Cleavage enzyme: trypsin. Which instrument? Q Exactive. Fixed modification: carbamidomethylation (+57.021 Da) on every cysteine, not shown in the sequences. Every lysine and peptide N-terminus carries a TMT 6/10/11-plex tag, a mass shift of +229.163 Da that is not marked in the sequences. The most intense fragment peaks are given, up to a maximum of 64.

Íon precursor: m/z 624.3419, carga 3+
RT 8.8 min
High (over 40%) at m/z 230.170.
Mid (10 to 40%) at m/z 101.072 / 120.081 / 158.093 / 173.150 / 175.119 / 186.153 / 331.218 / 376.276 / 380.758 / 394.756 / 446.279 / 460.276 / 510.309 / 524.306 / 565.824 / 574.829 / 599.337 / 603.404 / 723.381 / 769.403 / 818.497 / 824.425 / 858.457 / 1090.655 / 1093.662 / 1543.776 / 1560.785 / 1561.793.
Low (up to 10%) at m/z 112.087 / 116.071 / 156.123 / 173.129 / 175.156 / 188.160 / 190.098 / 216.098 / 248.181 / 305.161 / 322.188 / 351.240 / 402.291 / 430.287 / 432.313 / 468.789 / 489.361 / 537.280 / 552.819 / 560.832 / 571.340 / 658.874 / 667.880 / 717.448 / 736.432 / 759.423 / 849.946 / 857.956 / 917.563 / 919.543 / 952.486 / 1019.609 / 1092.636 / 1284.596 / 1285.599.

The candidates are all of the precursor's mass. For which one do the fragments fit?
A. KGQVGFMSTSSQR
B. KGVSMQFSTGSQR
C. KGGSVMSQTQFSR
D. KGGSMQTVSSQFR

Option D. The b and y ion matches total 2 for A, 2 for B, 6 for C and 14 for D.

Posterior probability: 0.99
Matched peaks: imm(Q) (101.072), imm(R-NH3) (112.087), imm(F) (120.081), y1-NH3 (158.093), y1 (175.119), whole tag (230.170), y2-NH3 (305.161), y2 (322.188), b3^2+ (351.240), b4^2+ (394.756), b5^2+ (460.276), b6^2+ (524.306), y4 (537.280), b7-H2O^2+ (565.824), b7^2+ (574.829), b9-H2O^2+ (658.874), b9^2+ (667.880), y6 (723.381), y7 (824.425), b5 (919.543), y8 (952.486), y12 (1284.596), y12 13C (1285.599)
Apparently also in the isolation window: TVTNNLK (2+), giving y1 (376.276), b2 (430.287), y2 (489.361), y3 (603.404), y4 (717.448), b5 (759.423), y5 (818.497), y6 (917.563)